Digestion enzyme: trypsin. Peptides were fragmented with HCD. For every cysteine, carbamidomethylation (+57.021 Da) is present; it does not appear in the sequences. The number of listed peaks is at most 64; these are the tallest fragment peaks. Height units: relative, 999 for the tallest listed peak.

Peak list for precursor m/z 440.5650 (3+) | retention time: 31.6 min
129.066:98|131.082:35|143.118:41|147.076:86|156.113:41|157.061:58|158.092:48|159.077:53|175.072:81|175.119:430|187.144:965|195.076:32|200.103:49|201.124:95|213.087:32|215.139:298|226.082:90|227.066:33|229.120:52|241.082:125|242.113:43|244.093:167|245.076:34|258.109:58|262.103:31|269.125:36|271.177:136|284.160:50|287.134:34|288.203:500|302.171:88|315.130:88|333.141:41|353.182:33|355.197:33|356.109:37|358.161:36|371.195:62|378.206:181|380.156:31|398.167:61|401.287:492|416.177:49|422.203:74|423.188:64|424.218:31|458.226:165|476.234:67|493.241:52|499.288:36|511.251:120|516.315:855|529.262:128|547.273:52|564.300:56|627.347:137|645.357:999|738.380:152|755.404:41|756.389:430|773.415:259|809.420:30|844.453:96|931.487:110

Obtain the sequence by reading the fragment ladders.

The 3+ precursor ion, m/z 440.5650, has neutral mass 1318.673 Da.

y-ion series, C-terminus onward, starting at 19.018 (water plus a proton):
y1 175.119: +156.101 = R
y2 288.203: +113.084 = L/I
y3 401.287: +113.084 = L/I
y4 516.315: +115.028 = D
y5 645.357: +129.042 = E
y6 773.415: +128.058 = Q
y7 844.453: +71.038 = A
y8 931.487: +87.034 = S
Beyond the last y ion, up to the whole peptide (MH+): 388.19 = residues not identified by this step

b series (read from the N-terminus; start 1.007, a proton):
b2 215.139: +214.132 = a gap consistent with L/I + T
b3 302.171: +87.032 = S
b5 476.234: +174.063 = possibly S + S
b6 547.273: +71.039 = A

b 302.171 plus y 931.487 differs from the neutral mass plus two protons by 87.03 = S

Putting the steps together: <gap 214.132>SSSAQEDLLR. This is not a full sequence. L stands for leucine or isoleucine, which have the same mass.

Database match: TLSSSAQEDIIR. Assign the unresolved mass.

Gap 214.132 -> TL (214.132)
Whole peptide: calculated 1318.673 Da, measured 1318.673.

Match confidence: 0.99
Ions assigned: 175.119 y1; 288.203 y2; 401.287 y3; 516.315 y4; 645.357 y5; 773.415 y6; 844.453 y7; 931.487 y8; 215.139 b2; 302.171 b3; 476.234 b5; 547.273 b6; 158.092 y1-NH3; 271.177 y2-NH3; 499.288 y4-NH3; 627.347 y5-H2O; 755.404 y6-H2O; 756.389 y6-NH3; 378.206 y6-H2O^2; 284.160 b3-H2O; 371.195 b4-H2O; 458.226 b5-H2O; 529.262 b6-H2O; 187.144 a2; 131.082 SA-CO internal; 147.076 SS-CO internal; 157.061 SS-H2O internal; 159.077 SA internal; 175.072 SS internal; 200.103 AQ internal; 201.124 LS internal; 227.066 ED-H2O internal; 229.120 DI internal; 244.093 SSS-H2O internal; 245.076 ED internal; 258.109 QE internal; 262.103 SSS internal; 269.125 SAQ-H2O internal; 287.134 SAQ internal; 333.141 SSSA internal; 358.161 EDI internal; 416.177 SAQE internal